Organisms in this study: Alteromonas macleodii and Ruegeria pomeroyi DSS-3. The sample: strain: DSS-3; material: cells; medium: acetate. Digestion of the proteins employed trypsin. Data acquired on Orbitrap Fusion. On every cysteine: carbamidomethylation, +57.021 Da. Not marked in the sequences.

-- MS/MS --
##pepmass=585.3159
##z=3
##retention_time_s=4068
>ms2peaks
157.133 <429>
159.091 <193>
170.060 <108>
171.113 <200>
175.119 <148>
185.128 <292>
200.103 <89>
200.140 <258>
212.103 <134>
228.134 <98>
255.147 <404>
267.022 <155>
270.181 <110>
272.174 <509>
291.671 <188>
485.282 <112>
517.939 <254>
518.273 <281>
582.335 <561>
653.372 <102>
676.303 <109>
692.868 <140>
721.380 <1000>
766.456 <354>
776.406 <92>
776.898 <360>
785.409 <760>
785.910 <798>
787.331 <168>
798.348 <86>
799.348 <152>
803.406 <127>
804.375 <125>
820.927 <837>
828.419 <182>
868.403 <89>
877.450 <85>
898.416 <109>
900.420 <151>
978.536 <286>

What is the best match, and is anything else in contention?
1. IAQGSYRPDLAPNVPR [0.99]

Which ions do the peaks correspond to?
y13^2 721.380, y15^2 820.927, y14^2 iso1 785.910, y14^2 785.409, y5 582.335, y2 272.174, a2 157.133, y2-NH3 255.147, y14-NH3^2 776.898, y7 766.456, b2 185.128, y9 978.536, y5^2 291.671, y1 175.119, y12^2 692.868, internal-PN 212.103, y4 485.282, y6 653.372, b7 776.406, internal-AQ 200.103